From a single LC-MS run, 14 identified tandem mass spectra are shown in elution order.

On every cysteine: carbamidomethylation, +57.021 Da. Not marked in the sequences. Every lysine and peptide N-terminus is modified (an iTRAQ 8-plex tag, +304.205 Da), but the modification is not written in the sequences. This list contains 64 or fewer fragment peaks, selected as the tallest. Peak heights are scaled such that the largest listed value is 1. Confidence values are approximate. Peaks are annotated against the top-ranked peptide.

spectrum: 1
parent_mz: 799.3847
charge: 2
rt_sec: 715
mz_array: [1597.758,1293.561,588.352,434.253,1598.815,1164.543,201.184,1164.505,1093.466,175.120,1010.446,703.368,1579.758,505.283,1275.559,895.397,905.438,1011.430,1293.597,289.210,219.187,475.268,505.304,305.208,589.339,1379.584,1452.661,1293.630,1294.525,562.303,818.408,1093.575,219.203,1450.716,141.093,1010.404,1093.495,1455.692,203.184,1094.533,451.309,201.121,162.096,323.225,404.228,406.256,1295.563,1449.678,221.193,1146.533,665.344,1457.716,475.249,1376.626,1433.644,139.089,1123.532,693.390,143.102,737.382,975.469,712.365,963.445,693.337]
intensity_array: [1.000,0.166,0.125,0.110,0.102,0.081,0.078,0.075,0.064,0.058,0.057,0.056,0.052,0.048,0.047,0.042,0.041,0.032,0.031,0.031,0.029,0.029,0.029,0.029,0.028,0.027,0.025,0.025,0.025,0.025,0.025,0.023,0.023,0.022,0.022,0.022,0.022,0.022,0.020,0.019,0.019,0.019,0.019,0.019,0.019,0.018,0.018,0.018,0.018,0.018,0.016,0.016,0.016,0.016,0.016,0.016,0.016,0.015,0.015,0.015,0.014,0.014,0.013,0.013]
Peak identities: 588.35 y6, 434.25 b1, 1164.54 y12, 175.12 y1, 1010.45 b7, 703.37 y7, 505.28 b2, 895.40 b6, 905.44 y9, 475.27 y5, 562.30 b3, 818.41 y8, 1093.50 y11, 404.23 y4, 406.26 a1, 1146.53 y12-H2O, 1123.53 b8
Putative IDs:
- EAGMSDDIASAAR, 0.99

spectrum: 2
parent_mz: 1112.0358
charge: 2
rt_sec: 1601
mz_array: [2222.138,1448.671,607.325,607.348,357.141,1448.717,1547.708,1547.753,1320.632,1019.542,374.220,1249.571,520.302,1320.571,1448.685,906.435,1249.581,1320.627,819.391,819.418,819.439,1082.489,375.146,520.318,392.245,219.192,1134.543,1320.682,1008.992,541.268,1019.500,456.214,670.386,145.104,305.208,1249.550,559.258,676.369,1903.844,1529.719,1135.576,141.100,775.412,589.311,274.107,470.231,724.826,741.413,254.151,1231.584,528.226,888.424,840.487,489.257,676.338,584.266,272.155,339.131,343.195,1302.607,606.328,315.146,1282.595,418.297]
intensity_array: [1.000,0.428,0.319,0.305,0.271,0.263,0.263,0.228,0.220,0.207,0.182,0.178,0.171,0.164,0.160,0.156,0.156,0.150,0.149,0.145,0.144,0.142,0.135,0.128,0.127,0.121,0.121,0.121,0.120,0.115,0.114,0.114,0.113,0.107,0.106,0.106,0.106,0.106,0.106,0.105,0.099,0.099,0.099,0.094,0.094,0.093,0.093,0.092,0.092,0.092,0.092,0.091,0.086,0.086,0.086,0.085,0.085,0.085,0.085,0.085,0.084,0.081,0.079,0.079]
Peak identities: 607.33 b3, 1547.75 b12, 1019.54 b7, 520.30 b2, 1448.69 b11, 906.44 b6, 1249.58 b9, 1320.63 b10, 819.42 b5, 392.25 b1, 1134.54 b8, 1529.72 b12-H2O, 775.41 y8, 589.31 y6, 1231.58 b9-H2O, 528.23 internal PDSLD, 888.42 b6-H2O, 676.34 y7, 343.20 internal GTLA, 1302.61 b10-H2O
Putative IDs:
- SQSPDSLDDAQVSEGTLAV, 0.99

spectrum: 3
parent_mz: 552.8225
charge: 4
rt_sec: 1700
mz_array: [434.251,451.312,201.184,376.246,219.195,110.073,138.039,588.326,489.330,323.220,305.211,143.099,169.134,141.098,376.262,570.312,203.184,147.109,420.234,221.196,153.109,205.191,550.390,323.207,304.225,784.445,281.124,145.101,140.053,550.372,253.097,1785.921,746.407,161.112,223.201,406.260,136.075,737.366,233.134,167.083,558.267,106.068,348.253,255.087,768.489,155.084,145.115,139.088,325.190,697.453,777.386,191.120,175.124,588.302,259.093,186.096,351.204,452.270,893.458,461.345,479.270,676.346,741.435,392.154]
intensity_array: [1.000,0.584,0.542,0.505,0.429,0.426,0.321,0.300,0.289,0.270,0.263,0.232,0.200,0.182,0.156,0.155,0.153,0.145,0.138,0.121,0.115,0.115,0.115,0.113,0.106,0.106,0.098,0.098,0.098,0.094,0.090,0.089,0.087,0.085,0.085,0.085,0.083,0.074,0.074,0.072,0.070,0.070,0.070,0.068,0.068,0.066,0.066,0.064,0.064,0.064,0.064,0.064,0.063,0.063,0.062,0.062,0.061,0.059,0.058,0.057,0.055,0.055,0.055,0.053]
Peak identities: 434.25 b1, 451.31 y1, 588.33 b3, 305.21 whole tag, 570.31 b3-H2O, 550.39 y2, 784.45 b5, 406.26 a1, 768.49 y4, 697.45 y3
Putative IDs:
- EPGPVQGGTTVIAFVK, 0.90

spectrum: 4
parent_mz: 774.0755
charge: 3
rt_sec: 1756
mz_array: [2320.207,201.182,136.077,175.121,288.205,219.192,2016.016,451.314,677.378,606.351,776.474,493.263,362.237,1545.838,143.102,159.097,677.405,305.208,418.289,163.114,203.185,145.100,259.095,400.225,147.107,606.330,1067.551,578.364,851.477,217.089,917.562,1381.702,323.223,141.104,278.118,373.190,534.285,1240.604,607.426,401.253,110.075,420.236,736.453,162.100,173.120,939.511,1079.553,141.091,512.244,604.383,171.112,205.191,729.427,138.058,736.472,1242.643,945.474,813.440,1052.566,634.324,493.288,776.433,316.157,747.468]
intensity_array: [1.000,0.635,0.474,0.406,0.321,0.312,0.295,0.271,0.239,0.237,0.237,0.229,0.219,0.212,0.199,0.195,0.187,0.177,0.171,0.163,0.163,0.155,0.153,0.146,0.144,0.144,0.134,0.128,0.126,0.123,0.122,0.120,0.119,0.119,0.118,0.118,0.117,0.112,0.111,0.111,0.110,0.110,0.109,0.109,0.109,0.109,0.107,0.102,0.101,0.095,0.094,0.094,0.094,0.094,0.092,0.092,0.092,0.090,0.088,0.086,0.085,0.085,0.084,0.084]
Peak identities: 136.08 immonium Y, 175.12 y1, 606.35 b3, 776.47 b5, 493.26 b2, 362.24 b1, 677.41 b4, 1067.55 y6, 578.36 a3, 851.48 y4, 1381.70 y9, 534.29 y6²⁺, 607.43 y2, 736.45 y3, 939.51 b6, 813.44 y11-H2O²⁺
Putative IDs:
- GMLAVYNSLSEDEKR, 0.99

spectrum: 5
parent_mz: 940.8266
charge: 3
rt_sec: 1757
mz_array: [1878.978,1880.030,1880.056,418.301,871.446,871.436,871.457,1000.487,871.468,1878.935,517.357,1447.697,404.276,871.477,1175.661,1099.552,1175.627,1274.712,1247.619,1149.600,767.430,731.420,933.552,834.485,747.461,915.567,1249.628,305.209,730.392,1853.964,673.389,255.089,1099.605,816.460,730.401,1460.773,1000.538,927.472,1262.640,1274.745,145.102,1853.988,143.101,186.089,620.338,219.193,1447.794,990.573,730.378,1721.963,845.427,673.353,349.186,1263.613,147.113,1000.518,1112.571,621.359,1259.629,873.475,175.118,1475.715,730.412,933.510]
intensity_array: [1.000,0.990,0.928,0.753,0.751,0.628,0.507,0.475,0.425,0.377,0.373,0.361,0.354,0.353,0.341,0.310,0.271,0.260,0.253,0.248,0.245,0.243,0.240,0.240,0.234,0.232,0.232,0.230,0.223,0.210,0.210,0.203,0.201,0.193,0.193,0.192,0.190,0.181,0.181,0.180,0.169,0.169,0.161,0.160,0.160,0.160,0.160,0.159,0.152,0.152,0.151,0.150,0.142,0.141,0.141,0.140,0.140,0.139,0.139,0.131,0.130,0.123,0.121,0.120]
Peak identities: 418.30 b1, 871.47 y8, 517.36 b2, 1447.70 y13, 1175.66 b9, 1099.55 y10, 1274.71 b10, 933.55 b6, 834.49 b5, 747.46 b4, 305.21 whole tag, 1262.64 y11, 990.57 b7, 1721.96 b14, 673.35 y6, 349.19 y3, 1000.52 y9, 175.12 y1
Putative IDs:
- IVTESVGGQVVGQYVEPTPVQSSR, 0.99

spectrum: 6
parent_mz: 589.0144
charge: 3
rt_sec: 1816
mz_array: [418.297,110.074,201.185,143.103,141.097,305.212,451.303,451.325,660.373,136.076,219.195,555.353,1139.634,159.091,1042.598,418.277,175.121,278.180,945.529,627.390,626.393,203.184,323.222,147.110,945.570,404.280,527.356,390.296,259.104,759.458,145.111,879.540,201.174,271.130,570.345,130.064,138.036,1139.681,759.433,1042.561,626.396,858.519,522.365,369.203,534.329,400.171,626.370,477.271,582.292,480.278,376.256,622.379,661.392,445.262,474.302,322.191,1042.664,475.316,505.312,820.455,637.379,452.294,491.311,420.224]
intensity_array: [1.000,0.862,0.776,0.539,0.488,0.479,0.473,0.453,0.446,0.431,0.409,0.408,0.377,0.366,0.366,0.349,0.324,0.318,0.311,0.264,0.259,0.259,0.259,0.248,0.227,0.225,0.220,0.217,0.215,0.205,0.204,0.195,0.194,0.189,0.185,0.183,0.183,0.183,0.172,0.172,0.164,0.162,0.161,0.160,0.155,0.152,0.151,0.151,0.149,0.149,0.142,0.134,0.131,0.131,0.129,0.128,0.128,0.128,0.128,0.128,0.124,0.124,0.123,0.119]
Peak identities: 418.30 b1, 110.07 immonium H, 305.21 whole tag, 660.37 y5, 555.35 b2, 159.09 immonium W, 1042.60 y9, 175.12 y1, 278.18 b2²⁺, 626.39 b3, 945.57 y8, 527.36 a2, 390.30 a1, 759.46 y6, 858.52 y7, 480.28 internal PPSVV, 445.26 b6-H2O²⁺, 474.30 y4, 637.38 b9-H2O²⁺
Putative IDs:
- IHAPPSVVWSIVR, 0.99

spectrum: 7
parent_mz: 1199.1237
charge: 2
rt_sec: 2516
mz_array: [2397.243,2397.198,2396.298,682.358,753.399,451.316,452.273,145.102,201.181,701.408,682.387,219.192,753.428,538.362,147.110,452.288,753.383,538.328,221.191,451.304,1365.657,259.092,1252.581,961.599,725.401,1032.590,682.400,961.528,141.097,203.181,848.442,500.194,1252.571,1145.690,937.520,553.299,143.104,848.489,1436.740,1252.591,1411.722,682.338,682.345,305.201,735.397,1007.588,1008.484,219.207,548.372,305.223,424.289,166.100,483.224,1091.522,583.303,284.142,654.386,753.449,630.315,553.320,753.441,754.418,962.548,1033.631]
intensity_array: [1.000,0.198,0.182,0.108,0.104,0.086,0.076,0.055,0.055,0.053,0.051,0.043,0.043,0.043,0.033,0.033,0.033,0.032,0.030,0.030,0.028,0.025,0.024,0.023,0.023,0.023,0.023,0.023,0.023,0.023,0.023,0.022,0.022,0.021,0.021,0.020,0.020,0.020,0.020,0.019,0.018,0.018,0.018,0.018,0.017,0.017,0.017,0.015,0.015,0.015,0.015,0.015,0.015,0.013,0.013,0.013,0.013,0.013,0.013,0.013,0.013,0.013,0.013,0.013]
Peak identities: 682.36 b3, 753.40 b4, 451.32 y1, 701.41 y3, 452.29 b1, 1365.66 b10, 1032.59 y6, 1145.69 y7, 848.49 y4, 1436.74 b11, 1252.59 b9, 735.40 b4-H2O, 424.29 a1, 654.39 a3, 553.32 b2
Putative IDs:
- FTEAPSAEDLALFYSK, 0.99

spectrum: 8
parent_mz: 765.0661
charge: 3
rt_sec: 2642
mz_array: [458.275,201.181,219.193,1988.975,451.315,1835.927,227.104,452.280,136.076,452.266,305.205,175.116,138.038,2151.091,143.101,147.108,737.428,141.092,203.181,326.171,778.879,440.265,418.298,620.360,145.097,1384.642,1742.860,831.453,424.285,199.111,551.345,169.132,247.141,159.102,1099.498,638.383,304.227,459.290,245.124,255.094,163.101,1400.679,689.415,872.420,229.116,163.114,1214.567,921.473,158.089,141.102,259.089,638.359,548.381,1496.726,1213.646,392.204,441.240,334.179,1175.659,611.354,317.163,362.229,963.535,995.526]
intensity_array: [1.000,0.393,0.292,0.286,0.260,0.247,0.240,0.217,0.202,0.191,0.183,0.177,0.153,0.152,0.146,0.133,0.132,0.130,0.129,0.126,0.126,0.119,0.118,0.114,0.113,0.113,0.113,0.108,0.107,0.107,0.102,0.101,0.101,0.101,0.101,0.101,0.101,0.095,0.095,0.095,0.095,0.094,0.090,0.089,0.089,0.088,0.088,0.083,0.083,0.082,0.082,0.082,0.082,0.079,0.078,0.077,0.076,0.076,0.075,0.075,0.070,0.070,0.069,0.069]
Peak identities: 458.28 y4, 1835.93 b13, 452.28 b1, 175.12 y1, 778.88 y13²⁺, 440.27 y4-H2O, 620.36 b3-H2O, 1742.86 y15, 424.29 a1, 551.35 b2, 638.38 b3, 245.12 y2-NH3, 1214.57 y10-NH3, 921.47 y16²⁺, 158.09 y1-NH3, 441.24 y4-NH3, 1175.66 b8-H2O, 963.54 b6
Putative IDs:
- FVSVPEVMEEIRDPVSR, 0.90

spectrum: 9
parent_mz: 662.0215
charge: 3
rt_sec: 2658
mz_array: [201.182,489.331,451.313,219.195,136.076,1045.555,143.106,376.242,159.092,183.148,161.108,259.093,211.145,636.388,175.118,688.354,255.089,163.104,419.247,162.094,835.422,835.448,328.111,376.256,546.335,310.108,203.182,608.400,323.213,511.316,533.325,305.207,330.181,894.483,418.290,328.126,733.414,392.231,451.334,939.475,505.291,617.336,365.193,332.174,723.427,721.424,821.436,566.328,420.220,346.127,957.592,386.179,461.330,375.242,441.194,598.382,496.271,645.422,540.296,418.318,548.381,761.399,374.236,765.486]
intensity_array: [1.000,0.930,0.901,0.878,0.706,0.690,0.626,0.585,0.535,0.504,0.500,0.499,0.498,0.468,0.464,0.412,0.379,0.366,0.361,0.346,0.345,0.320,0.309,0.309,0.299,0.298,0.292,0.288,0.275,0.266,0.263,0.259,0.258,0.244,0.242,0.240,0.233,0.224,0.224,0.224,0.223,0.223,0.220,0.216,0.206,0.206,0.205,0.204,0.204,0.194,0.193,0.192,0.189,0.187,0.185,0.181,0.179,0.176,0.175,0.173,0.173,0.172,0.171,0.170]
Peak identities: 489.33 b2, 1045.56 y9, 636.39 b3, 175.12 y1, 688.35 y6, 835.42 y7, 376.26 b1, 608.40 a3, 723.43 b4, 461.33 a2
Putative IDs:
- ALFSSEPLFAEEIAR, 0.99

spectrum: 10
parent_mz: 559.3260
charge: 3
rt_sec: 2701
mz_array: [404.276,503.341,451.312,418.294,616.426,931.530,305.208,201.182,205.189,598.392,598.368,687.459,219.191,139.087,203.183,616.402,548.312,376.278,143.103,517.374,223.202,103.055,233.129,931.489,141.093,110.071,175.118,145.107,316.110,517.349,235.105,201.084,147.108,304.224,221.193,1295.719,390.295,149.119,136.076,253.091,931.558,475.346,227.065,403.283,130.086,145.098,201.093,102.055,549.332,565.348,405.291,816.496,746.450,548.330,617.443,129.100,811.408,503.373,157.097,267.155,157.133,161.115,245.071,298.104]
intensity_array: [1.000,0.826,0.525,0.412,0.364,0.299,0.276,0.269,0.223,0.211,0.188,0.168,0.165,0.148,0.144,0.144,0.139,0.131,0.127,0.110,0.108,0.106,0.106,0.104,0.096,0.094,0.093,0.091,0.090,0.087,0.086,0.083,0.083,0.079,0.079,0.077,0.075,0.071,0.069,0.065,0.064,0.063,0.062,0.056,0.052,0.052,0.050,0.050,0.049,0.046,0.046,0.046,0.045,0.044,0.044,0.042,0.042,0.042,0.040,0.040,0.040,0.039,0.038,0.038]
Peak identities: 451.31 y1, 418.29 b1, 616.43 b3, 931.53 b6, 305.21 whole tag, 598.39 y2, 687.46 b4, 517.37 b2, 316.11 internal AED, 390.30 a1, 102.06 immonium E, 816.50 b5
Putative IDs:
- IVVAEDFFK, 0.95

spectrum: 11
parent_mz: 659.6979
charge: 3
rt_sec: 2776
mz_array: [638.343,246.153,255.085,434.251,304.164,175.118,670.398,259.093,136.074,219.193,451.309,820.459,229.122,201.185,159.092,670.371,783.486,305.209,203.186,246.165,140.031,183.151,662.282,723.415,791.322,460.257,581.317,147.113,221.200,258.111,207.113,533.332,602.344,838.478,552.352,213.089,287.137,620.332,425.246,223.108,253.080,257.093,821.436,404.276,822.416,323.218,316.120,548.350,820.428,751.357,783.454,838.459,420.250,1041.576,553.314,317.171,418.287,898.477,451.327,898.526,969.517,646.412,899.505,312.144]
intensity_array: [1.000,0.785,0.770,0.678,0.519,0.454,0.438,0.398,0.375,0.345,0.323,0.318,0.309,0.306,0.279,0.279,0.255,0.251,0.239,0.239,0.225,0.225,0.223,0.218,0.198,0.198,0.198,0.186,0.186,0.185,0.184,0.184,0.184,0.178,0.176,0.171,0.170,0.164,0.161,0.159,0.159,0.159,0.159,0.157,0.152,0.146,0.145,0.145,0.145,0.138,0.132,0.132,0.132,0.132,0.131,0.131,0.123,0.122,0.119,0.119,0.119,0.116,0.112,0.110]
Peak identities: 638.34 b3, 246.15 y2, 434.25 b1, 175.12 y1, 670.40 y6, 820.46 b5-H2O, 670.37 y13²⁺, 783.49 y7, 305.21 whole tag, 460.26 y4, 581.32 b2, 620.33 b3-H2O, 838.46 b5, 553.31 a2, 898.48 y8, 969.52 y9
Putative IDs:
- EFGISVAADLPLVDAR, 0.99

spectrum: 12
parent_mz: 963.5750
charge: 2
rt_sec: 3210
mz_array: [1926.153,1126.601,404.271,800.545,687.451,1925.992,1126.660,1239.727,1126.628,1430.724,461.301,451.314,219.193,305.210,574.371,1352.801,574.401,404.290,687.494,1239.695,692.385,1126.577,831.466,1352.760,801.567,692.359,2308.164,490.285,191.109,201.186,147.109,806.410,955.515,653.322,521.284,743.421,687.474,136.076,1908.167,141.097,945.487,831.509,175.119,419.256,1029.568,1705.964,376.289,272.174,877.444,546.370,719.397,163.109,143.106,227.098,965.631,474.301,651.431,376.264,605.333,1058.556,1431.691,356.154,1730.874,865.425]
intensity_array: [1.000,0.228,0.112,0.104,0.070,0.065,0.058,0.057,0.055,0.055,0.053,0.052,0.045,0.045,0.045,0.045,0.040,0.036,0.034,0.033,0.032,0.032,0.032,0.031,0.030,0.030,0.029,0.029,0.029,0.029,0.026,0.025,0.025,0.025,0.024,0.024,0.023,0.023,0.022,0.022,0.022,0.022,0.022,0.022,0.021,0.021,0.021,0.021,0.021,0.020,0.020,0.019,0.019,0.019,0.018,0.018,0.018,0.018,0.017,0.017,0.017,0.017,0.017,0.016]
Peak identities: 800.55 b5, 1126.63 y10, 461.30 b2, 305.21 whole tag, 1352.80 y12, 1239.70 y11, 955.52 y8-NH3, 687.47 b4, 175.12 y1, 1029.57 y9, 376.29 a1, 474.30 y4
Putative IDs:
- VGLLLPGLQQELVSR, 0.90

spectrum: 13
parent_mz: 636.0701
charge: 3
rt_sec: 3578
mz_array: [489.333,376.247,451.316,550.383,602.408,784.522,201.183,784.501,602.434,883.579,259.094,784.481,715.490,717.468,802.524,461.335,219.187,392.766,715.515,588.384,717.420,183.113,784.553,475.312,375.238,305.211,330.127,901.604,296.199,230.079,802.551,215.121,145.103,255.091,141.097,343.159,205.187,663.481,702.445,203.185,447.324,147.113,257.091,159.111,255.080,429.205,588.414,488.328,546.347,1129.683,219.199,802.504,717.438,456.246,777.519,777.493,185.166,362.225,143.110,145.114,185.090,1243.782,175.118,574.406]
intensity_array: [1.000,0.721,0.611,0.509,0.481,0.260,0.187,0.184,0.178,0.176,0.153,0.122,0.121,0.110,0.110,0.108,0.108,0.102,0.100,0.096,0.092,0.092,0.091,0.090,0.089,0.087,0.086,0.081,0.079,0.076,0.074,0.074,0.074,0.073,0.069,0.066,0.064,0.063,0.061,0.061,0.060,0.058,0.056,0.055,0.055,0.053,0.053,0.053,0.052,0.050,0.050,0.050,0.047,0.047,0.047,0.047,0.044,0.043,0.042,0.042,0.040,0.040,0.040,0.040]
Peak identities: 489.33 b2, 376.25 b1, 451.32 y1, 550.38 y2, 602.41 b3, 784.52 b5-H2O, 883.58 b6-H2O, 715.49 b4, 802.52 b5, 461.34 a2, 305.21 whole tag, 901.60 b6, 343.16 internal IDN, 663.48 y3, 456.25 internal IDNL, 777.52 y4
Putative IDs:
- AIIISVIDNLVK, 0.99

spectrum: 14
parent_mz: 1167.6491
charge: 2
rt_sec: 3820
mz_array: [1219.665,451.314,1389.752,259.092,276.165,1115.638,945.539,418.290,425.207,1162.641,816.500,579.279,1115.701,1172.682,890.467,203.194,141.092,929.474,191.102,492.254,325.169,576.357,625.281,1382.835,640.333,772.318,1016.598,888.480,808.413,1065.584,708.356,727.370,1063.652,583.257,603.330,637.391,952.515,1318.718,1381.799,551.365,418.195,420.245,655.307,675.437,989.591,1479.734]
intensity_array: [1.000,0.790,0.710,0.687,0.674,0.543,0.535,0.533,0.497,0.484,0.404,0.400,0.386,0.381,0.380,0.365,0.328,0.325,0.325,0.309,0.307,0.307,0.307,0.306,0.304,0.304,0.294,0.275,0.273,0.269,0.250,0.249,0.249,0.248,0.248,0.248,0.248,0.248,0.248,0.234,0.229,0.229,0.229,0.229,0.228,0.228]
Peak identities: 1219.67 y11, 1389.75 y13, 276.17 y2, 945.54 b6, 418.29 b1, 1162.64 y10, 816.50 b5, 579.28 y5, 1172.68 b9, 576.36 a3, 1382.84 b11, 1016.60 b7, 1065.58 y9, 952.52 y8, 1318.72 y12
Putative IDs:
- IGEVLEAVGPIIFLSTDTR, 0.99

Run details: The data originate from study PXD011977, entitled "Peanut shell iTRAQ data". The specimen is from Arachis hypogaea. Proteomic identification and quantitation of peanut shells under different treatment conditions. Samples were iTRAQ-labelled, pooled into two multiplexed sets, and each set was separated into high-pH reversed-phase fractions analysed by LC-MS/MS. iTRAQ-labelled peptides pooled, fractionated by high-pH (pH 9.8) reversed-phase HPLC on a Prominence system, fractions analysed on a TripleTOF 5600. Sample details: run type: fraction series; material: shell; extract: high-pH reversed-phase peptide fraction; itraq channels: mixed treatment conditions. The digestion used trypsin. The instrument in this experiment was TripleTOF 5600.